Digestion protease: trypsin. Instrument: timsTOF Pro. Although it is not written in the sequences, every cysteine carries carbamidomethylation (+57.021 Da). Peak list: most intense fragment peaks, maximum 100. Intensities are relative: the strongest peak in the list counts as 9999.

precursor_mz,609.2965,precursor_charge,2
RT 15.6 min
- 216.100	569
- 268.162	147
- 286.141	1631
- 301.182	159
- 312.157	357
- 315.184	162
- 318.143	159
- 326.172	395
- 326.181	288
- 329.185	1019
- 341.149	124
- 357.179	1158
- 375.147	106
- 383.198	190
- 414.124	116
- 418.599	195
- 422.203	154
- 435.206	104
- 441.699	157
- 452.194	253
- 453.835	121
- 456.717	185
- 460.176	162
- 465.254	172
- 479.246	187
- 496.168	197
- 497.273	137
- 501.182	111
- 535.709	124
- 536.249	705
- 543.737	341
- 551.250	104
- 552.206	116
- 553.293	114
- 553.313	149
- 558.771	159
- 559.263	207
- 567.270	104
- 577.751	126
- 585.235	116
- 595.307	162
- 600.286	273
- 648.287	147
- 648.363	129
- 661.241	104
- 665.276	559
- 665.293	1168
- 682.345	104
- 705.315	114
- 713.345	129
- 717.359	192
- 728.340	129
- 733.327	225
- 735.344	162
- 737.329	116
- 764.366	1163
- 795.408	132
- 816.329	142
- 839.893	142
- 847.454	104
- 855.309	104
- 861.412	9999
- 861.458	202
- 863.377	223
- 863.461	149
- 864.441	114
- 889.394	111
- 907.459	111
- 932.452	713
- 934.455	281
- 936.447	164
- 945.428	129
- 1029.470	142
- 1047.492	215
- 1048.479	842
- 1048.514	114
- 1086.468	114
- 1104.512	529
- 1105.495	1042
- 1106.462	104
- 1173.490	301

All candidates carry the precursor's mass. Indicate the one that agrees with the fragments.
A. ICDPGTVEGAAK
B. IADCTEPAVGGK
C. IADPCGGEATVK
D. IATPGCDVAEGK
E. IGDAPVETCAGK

Which one? E, IGDAPVETCAGK.

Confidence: high, 99%
Interpreted peaks:
ion	m/z
b_3	286.141
PVE internal	326.172
a_4	329.185
GDAP internal	341.149
b_4	357.179
y_8-H2O++	422.203
y_4	435.206
y_5	536.249
y_11-H2O++	543.737
b_6	553.293
parent-H2O++	600.286
y_6	665.293
b_7	682.345
y_7	764.366
y_8	861.412
y_9	932.452
y_10-H2O	1029.470
y_10	1047.492
y_11-H2O	1086.468
y_11	1104.512